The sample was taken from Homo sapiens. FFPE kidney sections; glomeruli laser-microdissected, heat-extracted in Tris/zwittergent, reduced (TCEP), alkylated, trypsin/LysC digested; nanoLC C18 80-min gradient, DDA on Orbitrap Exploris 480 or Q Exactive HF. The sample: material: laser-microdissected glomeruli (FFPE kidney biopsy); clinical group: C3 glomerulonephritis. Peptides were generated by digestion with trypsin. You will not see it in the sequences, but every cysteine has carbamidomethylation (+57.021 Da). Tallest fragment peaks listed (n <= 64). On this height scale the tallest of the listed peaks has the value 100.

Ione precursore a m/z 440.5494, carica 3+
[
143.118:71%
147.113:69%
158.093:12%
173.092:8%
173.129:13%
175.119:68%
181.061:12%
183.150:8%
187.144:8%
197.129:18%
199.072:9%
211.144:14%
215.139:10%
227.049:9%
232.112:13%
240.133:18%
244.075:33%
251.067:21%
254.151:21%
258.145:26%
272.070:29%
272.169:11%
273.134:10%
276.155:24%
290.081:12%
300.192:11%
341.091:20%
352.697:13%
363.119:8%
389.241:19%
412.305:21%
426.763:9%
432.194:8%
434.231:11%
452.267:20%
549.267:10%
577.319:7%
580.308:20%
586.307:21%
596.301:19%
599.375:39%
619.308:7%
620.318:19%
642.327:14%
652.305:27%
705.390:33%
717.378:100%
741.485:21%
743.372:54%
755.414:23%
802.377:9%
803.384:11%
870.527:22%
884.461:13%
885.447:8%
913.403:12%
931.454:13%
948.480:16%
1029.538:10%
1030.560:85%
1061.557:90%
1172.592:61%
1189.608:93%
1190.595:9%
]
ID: no reliable match
Neutral mass: 1318.626 Da